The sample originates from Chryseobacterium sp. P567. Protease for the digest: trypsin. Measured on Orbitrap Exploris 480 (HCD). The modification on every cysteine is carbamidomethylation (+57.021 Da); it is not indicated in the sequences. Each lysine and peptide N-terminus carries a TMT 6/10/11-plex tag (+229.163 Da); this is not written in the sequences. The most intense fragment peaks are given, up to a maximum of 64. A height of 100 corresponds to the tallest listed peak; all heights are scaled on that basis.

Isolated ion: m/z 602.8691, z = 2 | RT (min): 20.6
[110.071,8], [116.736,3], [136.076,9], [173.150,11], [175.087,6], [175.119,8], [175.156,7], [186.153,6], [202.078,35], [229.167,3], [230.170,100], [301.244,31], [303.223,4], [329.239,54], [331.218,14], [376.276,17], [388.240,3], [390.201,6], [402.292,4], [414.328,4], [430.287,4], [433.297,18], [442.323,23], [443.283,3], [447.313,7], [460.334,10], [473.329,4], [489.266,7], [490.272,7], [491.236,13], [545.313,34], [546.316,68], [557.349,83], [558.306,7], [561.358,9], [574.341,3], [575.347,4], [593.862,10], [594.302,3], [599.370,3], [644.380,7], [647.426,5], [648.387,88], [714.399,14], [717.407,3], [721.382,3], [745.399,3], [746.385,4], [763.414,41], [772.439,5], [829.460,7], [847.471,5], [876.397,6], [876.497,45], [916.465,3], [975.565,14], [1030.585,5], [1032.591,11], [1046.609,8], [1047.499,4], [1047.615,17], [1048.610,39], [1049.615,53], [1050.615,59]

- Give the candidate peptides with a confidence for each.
  VLDSQGK
Assignment confidence: near certain

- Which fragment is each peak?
  - tag ion, 230.170
- a1, 301.244
- b1, 329.239
- y1, 376.276
- a2, 414.328
- y2, 433.297
- b2, 442.323
- b3, 557.349
- y3, 561.358
- prec-H2O(2+), 593.862
- b4, 644.380
- y4, 648.387
- y5-H2O, 745.399
- y5-NH3, 746.385
- y5, 763.414
- b5, 772.439
- b6, 829.460
- y6, 876.497

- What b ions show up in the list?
  b1, b2, b3, b4, b5 and b6.

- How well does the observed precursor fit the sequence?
  That is an error of +0.6 ppm, since the calculated m/z is 602.8687.

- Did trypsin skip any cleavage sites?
  No missed cleavages.